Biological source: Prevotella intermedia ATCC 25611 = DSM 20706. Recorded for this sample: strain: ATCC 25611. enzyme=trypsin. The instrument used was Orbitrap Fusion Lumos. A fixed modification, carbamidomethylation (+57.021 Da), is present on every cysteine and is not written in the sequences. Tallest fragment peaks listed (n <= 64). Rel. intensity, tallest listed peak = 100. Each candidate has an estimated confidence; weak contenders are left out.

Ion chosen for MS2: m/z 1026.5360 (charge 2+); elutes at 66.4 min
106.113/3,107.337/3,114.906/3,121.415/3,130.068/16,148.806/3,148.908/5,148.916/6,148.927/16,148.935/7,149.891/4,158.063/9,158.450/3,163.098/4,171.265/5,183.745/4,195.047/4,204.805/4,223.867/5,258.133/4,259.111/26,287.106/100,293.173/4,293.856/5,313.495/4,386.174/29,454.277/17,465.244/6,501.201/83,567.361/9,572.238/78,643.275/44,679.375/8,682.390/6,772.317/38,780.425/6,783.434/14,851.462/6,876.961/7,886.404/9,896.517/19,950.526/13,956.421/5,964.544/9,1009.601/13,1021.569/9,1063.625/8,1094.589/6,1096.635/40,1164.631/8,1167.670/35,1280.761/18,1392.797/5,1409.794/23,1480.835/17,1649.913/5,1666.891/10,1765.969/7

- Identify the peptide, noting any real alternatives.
  (+26)-MEVDAAELASLLTDLHVAK (confidence 90%)

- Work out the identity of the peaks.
  287.106 b2
501.201 b4
572.238 b5
643.275 b6
1096.635 y10
772.317 b7
1167.670 y11
386.174 b3
259.111 a2
1409.794 y13
896.517 y8
1280.761 y12
454.277 y4
1480.835 y14
130.068 a1
783.434 y7
1009.601 y9
1666.891 y16
567.361 y5
158.063 b1
1765.969 y17
465.244 internal DLHV
682.390 y6

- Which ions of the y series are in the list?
  y4, y5, y6, y7, y8, y9, y10, y11, y12, y13, y14, y16 and y17.

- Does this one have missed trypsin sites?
  Zero.

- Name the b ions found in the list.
  b1, b2, b3, b4, b5, b6 and b7.

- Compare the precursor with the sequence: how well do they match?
  Using the theoretical m/z of 1026.5377, one obtains an error of -1.7 ppm.